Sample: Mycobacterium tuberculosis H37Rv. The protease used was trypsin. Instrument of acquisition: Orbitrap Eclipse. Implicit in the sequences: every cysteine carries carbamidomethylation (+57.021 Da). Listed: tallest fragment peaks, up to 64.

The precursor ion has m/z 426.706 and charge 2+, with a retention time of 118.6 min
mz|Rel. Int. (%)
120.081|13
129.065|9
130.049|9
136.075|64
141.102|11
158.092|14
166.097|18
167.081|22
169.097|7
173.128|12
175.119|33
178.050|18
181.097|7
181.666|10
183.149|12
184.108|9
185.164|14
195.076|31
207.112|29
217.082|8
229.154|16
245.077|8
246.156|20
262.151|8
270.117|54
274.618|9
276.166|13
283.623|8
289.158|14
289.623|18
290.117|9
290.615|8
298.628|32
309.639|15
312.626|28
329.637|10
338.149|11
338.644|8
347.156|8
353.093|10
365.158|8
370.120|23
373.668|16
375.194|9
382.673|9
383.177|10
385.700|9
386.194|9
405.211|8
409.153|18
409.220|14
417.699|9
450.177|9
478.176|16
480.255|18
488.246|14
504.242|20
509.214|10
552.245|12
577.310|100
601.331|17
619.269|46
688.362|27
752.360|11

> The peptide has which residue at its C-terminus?
Arginine, symbol R.

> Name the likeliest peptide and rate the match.
QM[Oxidation]PAFSR
Conf.: very high

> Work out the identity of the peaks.
imm(F) 120.08 | y_1-NH3 158.09 | y_1 175.12 | y_2 262.15 | y_5++ 289.16 | y_3 409.22 | precursor-H2O++ 417.70 | y_4 480.26 | y_5 577.31

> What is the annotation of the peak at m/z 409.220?
Ion: y_3. m/z: 409.220. Corresponds to the last 3 residues (FSR), charge 1+.